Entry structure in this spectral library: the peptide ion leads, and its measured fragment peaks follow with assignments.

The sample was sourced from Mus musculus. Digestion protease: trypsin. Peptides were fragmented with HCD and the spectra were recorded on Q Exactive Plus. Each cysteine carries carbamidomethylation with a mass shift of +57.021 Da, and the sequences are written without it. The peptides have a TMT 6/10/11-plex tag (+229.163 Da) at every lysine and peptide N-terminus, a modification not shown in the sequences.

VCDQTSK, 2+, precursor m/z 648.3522
110.071 <47>
173.149 <63>
175.119 <33>
175.156 <32>
176.159 <53>
186.152 <27>
188.159 <80>
230.169 <999> tag ion
247.196 <29>
248.180 <37>
301.243 <170> a1
313.243 <27>
329.156 <37>
329.238 <227> b1
331.217 <55>
376.275 <186> y1
463.306 <150> y2
489.268 <64> b2
564.354 <77> y3
582.619 <32>
584.282 <48>
604.294 <315> b3
616.271 <47>
639.346 <31> p-H2O^2
675.387 <47> y4-NH3
692.411 <176> y4
732.352 <55> b4
807.438 <44> y5
833.396 <44> b5
920.433 <48> b6
921.467 <25>
938.437 <45>
967.467 <125> y6
1066.533 <51>
1121.552 <30>
1123.557 <28>
1137.575 <113>
1138.576 <203>
1139.576 <205>
1140.583 <208>
Assignment confidence: very strong, 99%

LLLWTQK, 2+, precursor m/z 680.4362
109.076 <76>
143.950 <113>
156.958 <68>
159.091 <68> Imm-W
161.961 <222>
173.961 <92>
187.976 <79>
188.159 <73>
199.976 <100>
205.015 <186>
211.976 <76>
223.026 <129>
229.986 <91>
230.169 <999> tag ion
248.179 <171>
256.973 <83>
271.997 <98>
286.085 <58>
315.258 <249> a1
331.141 <242>
343.253 <542> b1
358.105 <119>
359.114 <67>
376.274 <245> y1
387.109 <220>
402.132 <100>
428.342 <65> a2
434.122 <224>
456.336 <469> b2
504.332 <139> y2
569.420 <338> b3
605.379 <261> y3
755.497 <85> b4
791.457 <222> y4
904.539 <129> y5
1017.623 <102> y6
1201.741 <63>
1202.747 <122>
1203.745 <150>
1205.755 <96>
Assignment confidence: very strong, 99%

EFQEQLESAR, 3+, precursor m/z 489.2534
101.071 <207> Imm-Q
102.055 <401> Imm-E
120.081 <287> Imm-F
148.060 <187>
158.092 <246> y1-NH3
175.119 <513> y1
195.076 <84>
197.128 <126>
213.087 <86>
229.129 <138> y2-NH3
230.170 <260> tag ion
240.097 <268>
241.081 <279>
243.133 <91> internal-LE
246.155 <142> y2
249.107 <134>
316.161 <150> y3-NH3
317.672 <96>
331.217 <183> a1
333.187 <649> y3
343.185 <104> y6-H2O^2
359.212 <909> b1
400.274 <182>
419.191 <108>
444.219 <246> y4-H2O
462.230 <912> y4
478.285 <265> a2
506.280 <999> b2
513.357 <128>
523.307 <680>
575.314 <630> y5
600.391 <152>
606.343 <152> a3
634.338 <708> b3
686.345 <195> y6-NH3
703.373 <186> y6
729.431 <123>
735.385 <102> a4
763.379 <310> b4
891.438 <115> b5
Assignment confidence: very strong, 99%